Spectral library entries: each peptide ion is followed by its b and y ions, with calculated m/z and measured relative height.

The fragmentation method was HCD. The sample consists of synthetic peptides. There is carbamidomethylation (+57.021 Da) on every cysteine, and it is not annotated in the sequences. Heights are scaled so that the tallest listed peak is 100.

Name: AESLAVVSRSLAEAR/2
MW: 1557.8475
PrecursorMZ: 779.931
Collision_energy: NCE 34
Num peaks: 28
175.119 37 y1
201.087 18 b2
246.156 100 y2
288.119 24 b3
375.199 2 y3
401.203 8 b4
445.246 2 y8(2+)
446.236 4 y4
472.240 14 b5
494.780 3 y9(2+)
544.315 2 y10(2+)
559.320 3 y5
571.309 8 b6
579.833 3 y11(2+)
636.375 5 y12(2+)
646.352 10 y6
670.377 2 b7
679.891 52 y13(2+)
744.412 4 y14(2+)
889.485 2 y8
913.510 6 b9
988.553 3 y9
1000.542 2 b10
1113.626 7 b11
1158.659 2 y11
1184.663 8 b12
1313.706 50 b13
1384.743 10 b14

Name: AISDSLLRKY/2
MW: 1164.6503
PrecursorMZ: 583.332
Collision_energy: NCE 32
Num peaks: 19
182.081 4 y1
185.128 22 b2
272.160 4 b3
310.176 4 y2
387.187 2 b4
390.242 6 y6(2+)
447.756 4 y7(2+)
466.277 8 y3
474.219 2 b5
491.272 32 y8(2+)
547.814 9 y9(2+)
579.361 13 y4
692.445 8 y5
779.477 28 y6
856.489 4 b8
894.504 18 y7
981.536 100 y8
984.584 1 b9
1094.620 1 y9

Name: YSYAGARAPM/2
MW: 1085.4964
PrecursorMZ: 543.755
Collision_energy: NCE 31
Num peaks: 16
150.058 2 y1
247.111 21 y2
251.103 33 b2
318.148 3 y3
337.176 1 y7(2+)
414.166 8 b3
418.708 8 y8(2+)
474.249 5 y4
485.203 3 b4
545.286 10 y5
602.308 100 y6
673.345 85 y7
769.363 4 b7
836.408 54 y8
840.400 6 b8
923.440 29 y9

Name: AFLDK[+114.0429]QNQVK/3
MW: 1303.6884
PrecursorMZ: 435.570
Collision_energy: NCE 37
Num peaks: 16
147.113 100 y1
219.113 69 b2
244.645 1 y4(2+)
246.181 63 y2
308.674 2 y5(2+)
332.197 3 b3
374.240 24 y3
429.743 11 y6(2+)
447.224 2 b4
488.283 96 y4
543.799 3 y8(2+)
616.341 76 y5
689.362 2 b5
858.479 20 y6
973.506 34 y7
1086.590 2 y8

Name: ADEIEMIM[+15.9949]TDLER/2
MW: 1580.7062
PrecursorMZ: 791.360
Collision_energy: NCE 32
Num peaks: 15
175.119 22 y1
187.071 63 b2
304.162 7 y2
316.114 100 b3
417.246 25 y3
429.198 17 b4
447.223 1 y7(2+)
532.273 12 y4
558.241 11 b5
633.320 29 y5
780.356 42 y6
893.440 38 y7
1024.480 42 y8
1153.523 53 y9
1266.607 9 y10

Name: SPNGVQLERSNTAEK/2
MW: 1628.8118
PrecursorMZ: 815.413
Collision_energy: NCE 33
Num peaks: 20
147.113 67 y1
185.092 22 b2
276.155 56 y2
347.193 22 y3
356.156 56 b4
455.225 33 b5
591.797 22 b11(2+)
666.349 44 y12(2+)
677.839 22 b13(2+)
723.371 44 y13(2+)
742.360 78 b14(2+)
771.897 56 y14(2+)
934.459 33 y8
1047.543 44 y9
1175.601 100 y10
1274.670 22 y11
1331.691 33 y12
1354.671 22 b13
1445.734 22 y13
1483.714 22 b14

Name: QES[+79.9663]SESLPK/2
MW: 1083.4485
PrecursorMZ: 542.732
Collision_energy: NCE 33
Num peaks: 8
147.113 15 y1
244.166 100 y2
258.108 3 b2
357.250 9 y3
444.282 17 y4
573.324 10 y5
660.356 7 y6
827.355 5 y7

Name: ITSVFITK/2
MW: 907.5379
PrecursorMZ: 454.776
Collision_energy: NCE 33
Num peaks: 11
147.113 44 y1
215.139 50 b2
248.160 98 y2
361.245 55 y3
401.239 3 b4
508.313 65 y4
548.308 15 b5
607.381 19 y5
694.413 100 y6
762.440 2 b7
795.461 93 y7

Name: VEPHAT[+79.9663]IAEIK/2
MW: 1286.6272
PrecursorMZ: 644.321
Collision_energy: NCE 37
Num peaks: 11
147.113 100 y1
229.118 41 b2
260.197 99 y2
389.239 10 y3
460.277 27 y4
463.230 9 b4
530.265 43 y9(2+)
534.267 8 b5
825.412 14 y7
1028.445 8 b9
1059.523 7 y9

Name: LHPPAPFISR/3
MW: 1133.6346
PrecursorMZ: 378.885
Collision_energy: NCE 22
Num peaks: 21
175.119 7 y1
188.121 3 y3(2+)
223.132 2 b4(2+)
251.150 16 b2
258.650 4 b5(2+)
262.151 24 y2
307.176 26 b6(2+)
310.182 100 y5(2+)
348.203 4 b3
375.235 71 y3
380.711 7 b7(2+)
394.227 2 y7(2+)
437.253 1 b8(2+)
442.753 23 y8(2+)
445.256 8 b4
516.293 72 b5
522.303 58 y4
619.356 36 y5
690.393 2 y6
760.414 10 b7
787.446 3 y7

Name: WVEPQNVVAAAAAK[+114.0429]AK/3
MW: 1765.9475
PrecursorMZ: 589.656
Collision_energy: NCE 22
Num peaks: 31
147.113 5 y1
218.150 12 y2
286.155 34 b2
301.685 3 y5(2+)
337.203 12 y6(2+)
372.722 18 y7(2+)
408.240 22 y8(2+)
415.198 23 b3
457.775 14 y9(2+)
460.288 26 y3
507.309 1 y10(2+)
531.325 59 y4
564.330 2 y11(2+)
602.362 83 y5
628.359 1 y12(2+)
640.309 5 b5
673.399 73 y6
676.886 69 y13(2+)
741.407 71 y14(2+)
744.436 62 y7
754.352 39 b6
775.410 3 b14(2+)
790.941 9 y15(2+)
810.928 3 b15(2+)
815.473 100 y8
853.420 61 b7
914.542 41 y9
952.489 21 b8
1023.526 19 b9
1094.563 8 b10
1165.600 3 b11

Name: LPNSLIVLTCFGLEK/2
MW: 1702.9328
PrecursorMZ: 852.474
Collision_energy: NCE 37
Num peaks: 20
147.113 18 y1
211.144 27 b2
276.155 20 y2
325.187 17 b3
389.239 14 y3
412.219 100 b4
446.261 58 y4
525.303 49 b5
590.326 2 y10(2+)
593.329 53 y5
638.387 13 b6
737.456 10 b7
753.360 48 y6
854.408 76 y7
967.492 75 y8
1066.560 95 y9
1179.644 58 y10
1292.728 14 y11
1379.760 13 y12
1493.803 8 y13